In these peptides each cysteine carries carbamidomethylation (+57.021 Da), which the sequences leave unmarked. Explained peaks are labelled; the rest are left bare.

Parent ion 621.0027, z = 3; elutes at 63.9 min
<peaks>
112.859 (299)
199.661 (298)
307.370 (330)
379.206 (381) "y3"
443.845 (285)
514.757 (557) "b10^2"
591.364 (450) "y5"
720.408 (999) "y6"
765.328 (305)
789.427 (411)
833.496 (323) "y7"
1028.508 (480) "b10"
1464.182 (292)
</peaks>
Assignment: KYHSGPASSLIEVLFGR
Reliability: 90%
Modifications: none; Explained intensity: 59%; Species: Homo sapiens; Precursor neutral mass: 1859.986 Da; Residues whose order the peaks leave open: K1-L10, V13-L14, F15-R17

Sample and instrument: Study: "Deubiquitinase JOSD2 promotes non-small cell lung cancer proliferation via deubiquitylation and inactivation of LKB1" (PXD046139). The sample material stems from Homo sapiens. Experimental condition: material: cell lysate affinity pull-down. Proteins were subjected to digestion with trypsin. The instrument was Q Exactive Plus, and the fragmentation method was HCD.